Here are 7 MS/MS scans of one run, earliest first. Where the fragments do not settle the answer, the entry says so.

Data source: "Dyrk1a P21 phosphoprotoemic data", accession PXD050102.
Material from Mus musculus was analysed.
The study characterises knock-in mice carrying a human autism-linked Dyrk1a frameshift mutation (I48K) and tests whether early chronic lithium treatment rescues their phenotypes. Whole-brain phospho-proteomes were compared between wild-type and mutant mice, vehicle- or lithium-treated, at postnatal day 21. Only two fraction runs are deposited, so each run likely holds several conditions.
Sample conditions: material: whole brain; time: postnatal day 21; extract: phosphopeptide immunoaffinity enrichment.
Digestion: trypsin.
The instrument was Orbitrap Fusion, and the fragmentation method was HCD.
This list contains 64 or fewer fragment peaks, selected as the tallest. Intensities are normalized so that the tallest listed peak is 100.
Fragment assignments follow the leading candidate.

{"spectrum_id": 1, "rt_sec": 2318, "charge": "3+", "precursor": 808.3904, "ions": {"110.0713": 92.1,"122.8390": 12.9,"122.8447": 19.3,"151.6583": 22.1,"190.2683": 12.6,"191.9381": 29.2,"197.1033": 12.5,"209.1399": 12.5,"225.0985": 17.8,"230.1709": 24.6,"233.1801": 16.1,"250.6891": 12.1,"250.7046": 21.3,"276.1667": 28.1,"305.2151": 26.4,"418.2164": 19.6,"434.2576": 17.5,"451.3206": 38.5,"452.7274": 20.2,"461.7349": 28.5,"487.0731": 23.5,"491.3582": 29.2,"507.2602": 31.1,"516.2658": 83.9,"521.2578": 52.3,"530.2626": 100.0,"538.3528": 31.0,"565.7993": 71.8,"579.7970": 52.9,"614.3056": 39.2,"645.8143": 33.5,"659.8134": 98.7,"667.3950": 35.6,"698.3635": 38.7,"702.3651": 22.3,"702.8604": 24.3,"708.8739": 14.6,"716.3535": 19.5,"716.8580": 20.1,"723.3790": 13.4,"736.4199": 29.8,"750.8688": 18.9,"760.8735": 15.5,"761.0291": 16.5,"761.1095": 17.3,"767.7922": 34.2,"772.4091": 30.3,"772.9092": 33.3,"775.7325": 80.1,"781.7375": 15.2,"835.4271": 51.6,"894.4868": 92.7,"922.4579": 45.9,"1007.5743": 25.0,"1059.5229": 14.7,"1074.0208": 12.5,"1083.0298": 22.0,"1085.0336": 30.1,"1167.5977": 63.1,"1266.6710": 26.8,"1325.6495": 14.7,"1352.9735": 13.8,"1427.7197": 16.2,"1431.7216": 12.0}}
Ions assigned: 110.0713 [imm(H)] | 197.1033 [internal-HS-CO] | 225.0985 [internal-HS] | 305.2151 [cleaved tag] | 418.2164 [b4++] | 434.2576 [b1] | 451.3206 [y1] | 452.7274 [b5-H2O++] | 461.7349 [b5++] | 521.2578 [b6-H2O++] | 530.2626 [b6++] | 538.3528 [y2] | 579.7970 [b7++] | 659.8134 [b8++] | 667.3950 [y3] | 698.3635 [b3] | 702.3651 [y10-H3PO4++] | 702.8604 [y10-H3PO4++ M+1] | 716.3535 [b9++] | 716.8580 [b9++ M+1] | 736.4199 [y4-H3PO4] | 750.8688 [b10-H2O++] | 775.7325 [prec-H3PO4+++] | 835.4271 [b4] | 894.4868 [y6-H3PO4] | 922.4579 [b5] | 1007.5743 [y7-H3PO4] | 1059.5229 [b6] | 1167.5977 [y8-H3PO4] | 1266.6710 [y9-H3PO4]
ID: [TMTpro]-EYTHSHVC[Carbamidomethyl]ISAS[Phospho]ESK[TMTpro] (90%); alternatively [TMTpro]-EYTHSHVC[Carbamidomethyl]IS[Phospho]ASESK[TMTpro] (10%)
The site of the modification is ambiguous.
Protein match: Kinesin-like protein KIF1A (Kif1a, P33173) | Position in protein: 1471-1485

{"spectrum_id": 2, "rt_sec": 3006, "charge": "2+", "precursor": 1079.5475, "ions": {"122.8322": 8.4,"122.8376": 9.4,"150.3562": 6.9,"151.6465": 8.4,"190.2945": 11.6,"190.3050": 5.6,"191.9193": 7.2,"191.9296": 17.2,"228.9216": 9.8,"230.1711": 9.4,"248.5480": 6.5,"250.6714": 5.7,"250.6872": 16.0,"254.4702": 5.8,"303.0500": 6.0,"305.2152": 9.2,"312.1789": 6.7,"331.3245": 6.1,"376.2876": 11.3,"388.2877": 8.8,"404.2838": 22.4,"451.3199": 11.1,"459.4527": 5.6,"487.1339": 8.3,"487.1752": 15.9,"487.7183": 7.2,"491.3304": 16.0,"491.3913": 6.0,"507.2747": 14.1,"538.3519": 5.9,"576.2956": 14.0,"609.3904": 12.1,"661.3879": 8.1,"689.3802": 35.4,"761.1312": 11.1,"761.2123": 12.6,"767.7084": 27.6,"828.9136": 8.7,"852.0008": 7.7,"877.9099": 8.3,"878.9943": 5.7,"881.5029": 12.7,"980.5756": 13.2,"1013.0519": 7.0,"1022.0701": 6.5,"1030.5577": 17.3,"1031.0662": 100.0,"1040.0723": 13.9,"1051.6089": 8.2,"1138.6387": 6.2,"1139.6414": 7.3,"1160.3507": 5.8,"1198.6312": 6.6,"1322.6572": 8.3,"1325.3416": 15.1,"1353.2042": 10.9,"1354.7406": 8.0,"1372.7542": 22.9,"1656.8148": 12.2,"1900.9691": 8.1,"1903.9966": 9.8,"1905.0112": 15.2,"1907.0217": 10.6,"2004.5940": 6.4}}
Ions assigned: 305.2152 [cleaved tag] | 451.3199 [y1] | 538.3519 [y2] | 609.3904 [y3] | 881.5029 [y6] | 980.5756 [y7] | 1051.6089 [y8] | 1138.6387 [y9] | 1139.6414 [y9 M+1] | 1354.7406 [y11-H2O] | 1372.7542 [y11]
ID: [TMTpro]-S[Phospho]NSLPHSAVSNAASK[TMTpro] (55%); alternatively [TMTpro]-SNS[Phospho]LPHSAVSNAASK[TMTpro] (35%)
The site of the modification is ambiguous.

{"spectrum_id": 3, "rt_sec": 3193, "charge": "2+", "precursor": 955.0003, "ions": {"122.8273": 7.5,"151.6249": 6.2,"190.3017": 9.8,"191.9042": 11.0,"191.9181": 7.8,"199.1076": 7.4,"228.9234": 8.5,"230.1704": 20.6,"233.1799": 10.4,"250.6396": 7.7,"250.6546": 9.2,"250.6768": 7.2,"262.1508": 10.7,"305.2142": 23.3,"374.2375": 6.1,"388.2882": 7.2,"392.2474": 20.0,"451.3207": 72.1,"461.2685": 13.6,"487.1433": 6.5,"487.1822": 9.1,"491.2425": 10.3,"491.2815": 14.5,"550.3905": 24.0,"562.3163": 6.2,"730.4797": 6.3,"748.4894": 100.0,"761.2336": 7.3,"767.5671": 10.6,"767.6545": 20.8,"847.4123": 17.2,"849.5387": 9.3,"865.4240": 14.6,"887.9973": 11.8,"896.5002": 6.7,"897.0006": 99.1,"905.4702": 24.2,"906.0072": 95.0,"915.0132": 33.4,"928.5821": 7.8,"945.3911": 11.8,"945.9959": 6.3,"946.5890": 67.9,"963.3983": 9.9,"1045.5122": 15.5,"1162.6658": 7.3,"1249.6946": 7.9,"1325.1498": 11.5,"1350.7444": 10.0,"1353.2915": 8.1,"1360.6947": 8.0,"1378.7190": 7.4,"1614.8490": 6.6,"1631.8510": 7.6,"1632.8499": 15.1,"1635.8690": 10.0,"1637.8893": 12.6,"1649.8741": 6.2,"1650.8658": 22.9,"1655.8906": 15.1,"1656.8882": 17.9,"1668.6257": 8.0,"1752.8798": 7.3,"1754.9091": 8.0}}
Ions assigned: 199.1076 [internal-PT] | 305.2142 [cleaved tag] | 392.2474 [b1] | 451.3207 [y1] | 461.2685 [b2-H3PO4] | 550.3905 [y2] | 562.3163 [b3-H3PO4] | 730.4797 [y4-H2O] | 748.4894 [y4] | 849.5387 [y5] | 865.4240 [b6-H3PO4] | 906.0072 [prec-H3PO4++] | 928.5821 [y6-H2O] | 945.3911 [b6-H2O] | 945.9959 [prec-H2O++] | 946.5890 [y6] | 963.3983 [b6] | 1162.6658 [y8] | 1249.6946 [y9] | 1350.7444 [y10] | 1360.6947 [b11-H3PO4]
ID: [TMTpro]-SS[Phospho]TSSEPTPTVK[TMTpro] (90%)
Protein match: Cytospin-A (Specc1l, Q2KN98) | Position in protein: 832-843

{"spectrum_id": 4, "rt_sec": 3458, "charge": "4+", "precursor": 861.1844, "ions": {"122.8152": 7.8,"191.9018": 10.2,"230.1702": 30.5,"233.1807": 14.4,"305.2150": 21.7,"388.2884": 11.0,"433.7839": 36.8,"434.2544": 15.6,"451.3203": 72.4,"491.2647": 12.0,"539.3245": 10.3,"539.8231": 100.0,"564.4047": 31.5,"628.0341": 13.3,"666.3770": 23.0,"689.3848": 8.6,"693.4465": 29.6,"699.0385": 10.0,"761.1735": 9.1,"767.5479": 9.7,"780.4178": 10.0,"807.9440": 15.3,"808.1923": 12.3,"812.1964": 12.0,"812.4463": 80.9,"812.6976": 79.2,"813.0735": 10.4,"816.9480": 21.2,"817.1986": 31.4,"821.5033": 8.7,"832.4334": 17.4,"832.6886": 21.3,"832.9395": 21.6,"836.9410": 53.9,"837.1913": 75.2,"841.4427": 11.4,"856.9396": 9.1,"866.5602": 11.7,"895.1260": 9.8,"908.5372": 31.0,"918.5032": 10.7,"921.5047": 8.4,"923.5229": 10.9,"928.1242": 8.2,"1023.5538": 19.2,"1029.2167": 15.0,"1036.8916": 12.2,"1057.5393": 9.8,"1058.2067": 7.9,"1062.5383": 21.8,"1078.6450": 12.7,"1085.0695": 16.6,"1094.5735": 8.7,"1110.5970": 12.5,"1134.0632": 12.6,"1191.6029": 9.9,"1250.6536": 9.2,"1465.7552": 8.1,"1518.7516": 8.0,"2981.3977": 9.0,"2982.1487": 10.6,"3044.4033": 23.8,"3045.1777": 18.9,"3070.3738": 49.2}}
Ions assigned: 305.2150 [cleaved tag] | 433.7839 [b2++] | 434.2544 [b1] | 451.3203 [y1] | 564.4047 [y2] | 693.4465 [y3] | 821.5033 [y4] | 866.5602 [b2] | 908.5372 [y5] | 1110.5970 [y7] | 1134.0632 [y16-H3PO4++] | 1250.6536 [y9-H3PO4]
ID: [TMTpro]-EK[TMTpro]PNSGGTK[TMTpro]S[Phospho]DS[Phospho]ASDSQEIK[TMTpro] (35%); alternatively [TMTpro]-EK[TMTpro]PNS[Phospho]GGTK[TMTpro]SDS[Phospho]ASDSQEIK[TMTpro] (30%); alternatively [TMTpro]-EK[TMTpro]PNSGGT[Phospho]K[TMTpro]SDS[Phospho]ASDSQEIK[TMTpro] (15%); alternatively [TMTpro]-EK[TMTpro]PNS[Phospho]GGTK[TMTpro]S[Phospho]DSASDSQEIK[TMTpro] (5%)
The site of the modification is ambiguous.
Protein match: Glycylpeptide N-tetradecanoyltransferase 2 (Nmt2, O70311) | Position in protein: 57-76

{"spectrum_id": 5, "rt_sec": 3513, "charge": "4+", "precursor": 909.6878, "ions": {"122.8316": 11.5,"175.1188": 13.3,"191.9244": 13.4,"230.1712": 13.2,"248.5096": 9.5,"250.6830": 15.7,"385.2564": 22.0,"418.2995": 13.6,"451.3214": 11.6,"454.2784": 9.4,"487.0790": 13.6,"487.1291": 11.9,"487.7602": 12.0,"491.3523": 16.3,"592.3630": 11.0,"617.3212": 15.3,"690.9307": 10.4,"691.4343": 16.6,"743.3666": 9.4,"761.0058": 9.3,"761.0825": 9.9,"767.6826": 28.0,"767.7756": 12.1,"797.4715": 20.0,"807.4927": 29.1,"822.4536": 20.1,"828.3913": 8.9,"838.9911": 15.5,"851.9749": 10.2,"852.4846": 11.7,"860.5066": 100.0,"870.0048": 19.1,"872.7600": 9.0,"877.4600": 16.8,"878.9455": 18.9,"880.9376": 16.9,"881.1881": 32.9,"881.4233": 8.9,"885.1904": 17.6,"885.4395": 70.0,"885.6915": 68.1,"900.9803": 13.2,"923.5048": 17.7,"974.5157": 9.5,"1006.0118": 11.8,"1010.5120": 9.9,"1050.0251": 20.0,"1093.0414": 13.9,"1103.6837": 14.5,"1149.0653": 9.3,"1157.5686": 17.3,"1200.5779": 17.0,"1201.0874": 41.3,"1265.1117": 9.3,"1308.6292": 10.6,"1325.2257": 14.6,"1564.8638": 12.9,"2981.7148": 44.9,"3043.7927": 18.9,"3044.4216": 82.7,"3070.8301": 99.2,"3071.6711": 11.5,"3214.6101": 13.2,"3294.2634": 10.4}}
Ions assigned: 175.1188 [y1] | 385.2564 [y3] | 418.2995 [b1] | 454.2784 [y4-H3PO4] | 592.3630 [b3] | 822.4536 [b5] | 828.3913 [b19+++] | 885.1904 [prec-H3PO4++++] | 885.4395 [prec-H3PO4++++ M+1] | 885.6915 [prec-H3PO4++++ M+2] | 923.5048 [b6] | 1006.0118 [y18-H3PO4++] | 1093.0414 [y20-H3PO4++] | 1200.5779 [y22-H3PO4++] | 1201.0874 [y22-H3PO4++ M+1]
ID: [TMTpro]-LSSTETSQSQSSHEEFRQEVTGSSAVS[Phospho]PIR (55%); alternatively [TMTpro]-LSSTETSQSQSS[Phospho]HEEFRQEVTGSSAVSPIR (15%); alternatively [TMTpro]-LSSTETSQSQS[Phospho]SHEEFRQEVTGSSAVSPIR (10%)
The site of the modification is ambiguous.

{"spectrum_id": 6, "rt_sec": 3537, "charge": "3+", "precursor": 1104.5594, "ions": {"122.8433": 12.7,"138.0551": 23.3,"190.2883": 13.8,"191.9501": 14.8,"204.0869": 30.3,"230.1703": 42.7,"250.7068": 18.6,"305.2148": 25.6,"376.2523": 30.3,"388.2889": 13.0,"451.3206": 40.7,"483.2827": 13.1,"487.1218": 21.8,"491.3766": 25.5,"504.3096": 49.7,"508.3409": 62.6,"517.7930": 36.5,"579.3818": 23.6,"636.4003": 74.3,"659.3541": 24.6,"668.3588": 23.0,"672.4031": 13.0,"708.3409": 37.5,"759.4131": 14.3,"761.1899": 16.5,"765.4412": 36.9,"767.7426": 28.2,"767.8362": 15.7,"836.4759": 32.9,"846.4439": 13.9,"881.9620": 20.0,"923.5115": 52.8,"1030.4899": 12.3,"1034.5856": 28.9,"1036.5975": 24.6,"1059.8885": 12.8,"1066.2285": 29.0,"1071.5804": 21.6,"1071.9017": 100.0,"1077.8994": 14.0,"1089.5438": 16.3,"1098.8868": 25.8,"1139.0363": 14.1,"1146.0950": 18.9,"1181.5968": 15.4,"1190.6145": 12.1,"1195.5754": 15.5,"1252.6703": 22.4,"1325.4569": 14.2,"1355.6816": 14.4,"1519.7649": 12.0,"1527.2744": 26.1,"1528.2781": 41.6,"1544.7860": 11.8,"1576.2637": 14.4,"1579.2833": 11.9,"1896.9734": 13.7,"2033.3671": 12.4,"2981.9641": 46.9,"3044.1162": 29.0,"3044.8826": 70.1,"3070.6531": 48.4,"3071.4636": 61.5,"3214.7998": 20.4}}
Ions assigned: 305.2148 [cleaved tag] | 376.2523 [b1] | 451.3206 [y1] | 483.2827 [b6++] | 504.3096 [b2] | 508.3409 [y2] | 517.7930 [b7-H3PO4++] | 579.3818 [y3] | 636.4003 [y4] | 659.3541 [b10-H3PO4++] | 672.4031 [b4] | 708.3409 [b10++] | 759.4131 [b12-H3PO4++] | 765.4412 [y5] | 836.4759 [y6] | 846.4439 [b14-H3PO4++] | 881.9620 [b15-H3PO4++] | 923.5115 [y7] | 1030.4899 [b18++] | 1034.5856 [b7-H3PO4] | 1036.5975 [y8] | 1071.9017 [prec-H3PO4+++] | 1089.5438 [b20-H3PO4++] | 1098.8868 [prec-NH3+++] | 1146.0950 [b21-H3PO4++] | 1252.6703 [y10] | 1355.6816 [y26-H3PO4++] | 1896.9734 [y18]
ID: [TMTpro]-AQPAHRS[Phospho]PADSLSSAAGASELSAEGAGK[TMTpro] (99%)
Protein match: Interferon regulatory factor 2-binding protein 2 (Irf2bp2, E9Q1P8) | Position in protein: 244-271

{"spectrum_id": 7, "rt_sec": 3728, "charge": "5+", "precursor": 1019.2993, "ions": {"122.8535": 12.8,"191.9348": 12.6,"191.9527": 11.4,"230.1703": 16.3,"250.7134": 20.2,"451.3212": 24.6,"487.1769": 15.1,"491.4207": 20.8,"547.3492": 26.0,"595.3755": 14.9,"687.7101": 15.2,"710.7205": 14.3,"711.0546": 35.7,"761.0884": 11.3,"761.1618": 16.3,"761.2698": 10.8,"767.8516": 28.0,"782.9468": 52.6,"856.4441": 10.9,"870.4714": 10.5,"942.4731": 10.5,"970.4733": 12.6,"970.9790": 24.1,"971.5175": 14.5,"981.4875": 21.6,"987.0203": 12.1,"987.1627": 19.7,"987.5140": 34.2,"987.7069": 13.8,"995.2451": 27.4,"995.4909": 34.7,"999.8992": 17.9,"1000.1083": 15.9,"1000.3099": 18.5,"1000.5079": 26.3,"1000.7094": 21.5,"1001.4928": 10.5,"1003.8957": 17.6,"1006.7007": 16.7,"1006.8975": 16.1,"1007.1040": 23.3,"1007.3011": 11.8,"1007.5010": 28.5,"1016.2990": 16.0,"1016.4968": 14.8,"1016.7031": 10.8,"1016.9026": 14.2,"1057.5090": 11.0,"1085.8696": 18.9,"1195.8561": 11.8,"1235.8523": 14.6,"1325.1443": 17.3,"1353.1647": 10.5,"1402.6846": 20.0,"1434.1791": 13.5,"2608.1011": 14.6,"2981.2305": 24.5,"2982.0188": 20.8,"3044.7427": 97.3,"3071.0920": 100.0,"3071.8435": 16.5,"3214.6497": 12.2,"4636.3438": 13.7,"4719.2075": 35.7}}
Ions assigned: 451.3212 [y1] | 547.3492 [b4++] | 595.3755 [y3] | 687.7101 [b14+++] | 782.9468 [b9++] | 870.4714 [y5] | 971.5175 [y6] | 1402.6846 [y10]
ID: [TMTpro]-NIEK[TMTpro]PTGTDPAGRDS[Phospho]PIQSC[Carbamidomethyl]QDLTPVSHSQSETQM[Oxidation]GSK[TMTpro] (30%); alternatively [TMTpro]-NIEK[TMTpro]PTGTDPAGRDSPIQSC[Carbamidomethyl]QDLT[Phospho]PVSHSQSETQM[Oxidation]GSK[TMTpro] (15%); alternatively [TMTpro]-NIEK[TMTpro]PTGTDPAGRDSPIQS[Phospho]C[Carbamidomethyl]QDLTPVSHSQSETQM[Oxidation]GSK[TMTpro] (5%); alternatively [TMTpro]-NIEK[TMTpro]PTGTDPAGRDSPIQSC[Carbamidomethyl]QDLTPVS[Phospho]HSQSETQM[Oxidation]GSK[TMTpro] (5%)
The site of the modification is ambiguous.